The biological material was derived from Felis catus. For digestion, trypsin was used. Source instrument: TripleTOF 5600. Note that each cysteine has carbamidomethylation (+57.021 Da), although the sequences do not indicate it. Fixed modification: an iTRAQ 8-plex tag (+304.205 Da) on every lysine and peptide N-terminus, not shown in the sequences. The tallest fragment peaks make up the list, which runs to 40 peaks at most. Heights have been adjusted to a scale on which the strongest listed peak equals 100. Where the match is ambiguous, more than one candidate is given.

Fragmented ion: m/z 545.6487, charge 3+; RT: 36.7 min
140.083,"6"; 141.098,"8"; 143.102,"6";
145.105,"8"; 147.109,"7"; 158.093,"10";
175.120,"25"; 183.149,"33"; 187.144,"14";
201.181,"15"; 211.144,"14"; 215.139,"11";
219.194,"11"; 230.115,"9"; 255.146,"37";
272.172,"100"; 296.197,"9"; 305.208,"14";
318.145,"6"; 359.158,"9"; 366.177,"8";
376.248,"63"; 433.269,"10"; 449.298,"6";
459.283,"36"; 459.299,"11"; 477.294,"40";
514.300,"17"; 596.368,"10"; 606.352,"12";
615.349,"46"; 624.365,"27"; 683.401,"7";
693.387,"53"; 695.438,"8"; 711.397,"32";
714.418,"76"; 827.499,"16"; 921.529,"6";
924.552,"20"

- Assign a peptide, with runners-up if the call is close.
  ATFSPIVTLEPR, very strong

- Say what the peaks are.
  158.09 → y1-NH3
175.12 → y1
183.15 → PI-CO internal
187.14 → TL-CO internal
211.14 → PI internal
215.14 → TL internal
255.15 → y2-NH3
272.17 → y2
376.25 → b1
449.30 → a2
459.28 → b2-H2O
477.29 → b2
514.30 → y4
596.37 → a3
606.35 → b3-H2O
615.35 → y5
624.37 → b3
683.40 → a4
693.39 → b4-H2O
711.40 → b4
714.42 → y6
827.50 → y7
921.53 → b6
924.55 → y8

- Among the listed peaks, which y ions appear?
  y1, y2, y4, y5, y6, y7 and y8.